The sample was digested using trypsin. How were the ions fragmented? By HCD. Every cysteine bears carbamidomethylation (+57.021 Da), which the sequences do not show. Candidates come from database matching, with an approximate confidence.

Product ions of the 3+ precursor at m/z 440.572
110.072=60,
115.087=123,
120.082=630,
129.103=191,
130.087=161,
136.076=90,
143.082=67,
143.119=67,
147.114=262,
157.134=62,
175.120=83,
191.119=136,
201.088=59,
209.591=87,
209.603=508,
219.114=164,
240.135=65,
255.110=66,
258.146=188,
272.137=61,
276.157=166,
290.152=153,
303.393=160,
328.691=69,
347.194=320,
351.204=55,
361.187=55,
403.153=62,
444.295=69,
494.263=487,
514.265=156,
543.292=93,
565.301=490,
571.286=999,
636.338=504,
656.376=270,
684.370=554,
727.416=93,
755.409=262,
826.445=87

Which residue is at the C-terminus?
Lysine, K.

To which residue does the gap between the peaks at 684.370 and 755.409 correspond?
A gap of 71.039 fits alanine (A), residue mass 71.037.

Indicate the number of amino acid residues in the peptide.
Its length is 12 residues.

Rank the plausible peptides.
DRLEGLAAFAEK
Posterior probability: 0.99
Runners-up: none close

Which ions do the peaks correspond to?
115.09 (AA-CO internal) | 120.08 (F immonium) | 129.10 (y1-H2O) | 130.09 (y1-NH3) | 143.08 (AA internal) | 147.11 (y1) | 191.12 (AF-CO internal) | 201.09 (AE internal) | 219.11 (AF internal) | 255.11 (b2-NH3) | 258.15 (y2-H2O) | 272.14 (b2) | 276.16 (y2) | 290.15 (AAF internal) | 347.19 (y3) | 361.19 (AAFA internal) | 494.26 (y4) | 514.27 (b4) | 543.29 (a5) | 565.30 (y5) | 571.29 (b5) | 636.34 (y6) | 656.38 (a6) | 684.37 (b6) | 727.42 (a7) | 755.41 (b7) | 826.45 (b8)

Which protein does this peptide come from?
SD19268p (Dmel\CG8778, A1Z934), residues 280 to 291.

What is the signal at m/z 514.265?
m/z: 514.265 | Ion: b4 | Description: the first 4 residues (DRLE), charge 1+